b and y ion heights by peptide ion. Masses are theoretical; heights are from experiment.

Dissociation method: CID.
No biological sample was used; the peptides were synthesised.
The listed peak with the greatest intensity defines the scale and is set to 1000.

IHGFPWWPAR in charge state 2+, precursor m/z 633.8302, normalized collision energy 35
246.156;9 y2
251.150;353 b2
308.172;149 b3
343.209;141 y3
358.187;22 y5^2
406.714;16 y6^2
455.240;366 b4
480.248;10 y7^2
511.256;7 b8^2
529.288;94 y4
552.293;35 b5
577.288;690 y9^2
715.367;36 y5
738.372;53 b6
812.420;923 y6
924.452;156 b7
959.489;109 y7
1016.510;1000 y8
1021.504;6 b8
1092.541;26 b9
1153.569;4 y9

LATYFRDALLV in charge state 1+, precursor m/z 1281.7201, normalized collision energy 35
449.239;21 b4
686.420;29 y6
752.409;193 b6
833.488;89 y7
867.436;1000 b7
938.473;90 b8
996.551;119 y8
1051.557;270 b9
1097.599;27 y9
1164.641;845 b10
1168.636;35 y10

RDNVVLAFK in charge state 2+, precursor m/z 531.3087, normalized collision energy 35
239.655;1 y4^2
243.127;12 b4^2
272.135;47 b2
289.189;7 y5^2
292.661;19 b5^2
294.181;308 y2
349.203;75 b6^2
365.218;184 y3
384.722;46 b7^2
386.178;13 b3
395.745;2 y7^2
453.258;4 y8^2
458.256;18 b8^2
478.302;149 y4
485.247;78 b4
577.371;46 y5
584.315;282 b5
676.439;15 y6
697.399;435 b6
768.436;1000 b7
790.482;61 y7
905.509;25 y8
915.505;637 b8

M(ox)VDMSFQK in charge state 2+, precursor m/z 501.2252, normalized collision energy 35
147.113;27 y1
247.111;151 b2
255.140;1 y4^2
275.171;45 y2
320.660;4 y5^2
362.138;146 b3
378.173;8 y6^2
422.240;79 y3
427.707;4 y7^2
493.179;386 b4
509.272;164 y4
580.211;30 b5
640.312;182 y5
727.279;27 b6
755.339;1000 y6
854.408;160 y7
855.338;183 b7

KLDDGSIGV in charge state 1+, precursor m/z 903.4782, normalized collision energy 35
288.192;18 y3
357.213;216 b3
375.224;54 y4
432.245;10 y5
472.240;826 b4
529.262;77 b5
547.272;34 y6
616.294;215 b6
662.299;27 y7
729.378;1000 b7
775.383;62 y8
786.399;250 b8